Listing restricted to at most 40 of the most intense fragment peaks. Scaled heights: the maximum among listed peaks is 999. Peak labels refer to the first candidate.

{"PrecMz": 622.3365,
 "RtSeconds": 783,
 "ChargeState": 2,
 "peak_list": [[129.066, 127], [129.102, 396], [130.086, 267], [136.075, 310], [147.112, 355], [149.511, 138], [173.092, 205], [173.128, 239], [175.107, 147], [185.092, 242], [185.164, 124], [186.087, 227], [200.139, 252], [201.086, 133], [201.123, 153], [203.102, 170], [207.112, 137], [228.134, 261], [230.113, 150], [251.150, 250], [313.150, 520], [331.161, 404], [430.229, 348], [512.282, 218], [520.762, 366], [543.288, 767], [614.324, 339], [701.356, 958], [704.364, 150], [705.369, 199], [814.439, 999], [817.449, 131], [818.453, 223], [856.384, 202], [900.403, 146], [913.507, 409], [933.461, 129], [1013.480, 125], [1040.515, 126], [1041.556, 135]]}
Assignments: y1-H2O (129.10), y1-NH3 (130.09), y1 (147.11), int(LS-CO) (173.13), a2 (175.11), b2-H2O (185.09), int(GQ) (186.09), int(QV-CO) (200.14), int(LS) (201.12), b2 (203.10), int(QV) (228.13), int(TQ) (230.11), b3-H2O (313.15), b3 (331.16), b4 (430.23), y10-H2O++ (512.28), y5 (543.29), y6 (614.32), y7 (701.36), y8 (814.44), y9 (913.51)
Top candidate: TTQVLSAPNGQK
Assignment confidence: near certain
Alternative assignments: none
Intensity explained: 70%
Cleavages seen: 7 of 11
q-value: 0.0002

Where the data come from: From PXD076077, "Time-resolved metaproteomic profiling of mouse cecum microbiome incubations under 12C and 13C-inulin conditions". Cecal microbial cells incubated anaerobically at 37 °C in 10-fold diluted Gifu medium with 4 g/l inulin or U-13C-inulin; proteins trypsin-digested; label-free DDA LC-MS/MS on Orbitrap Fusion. Protease used: trypsin. Recorded with HCD fragmentation (instrument: Orbitrap Fusion).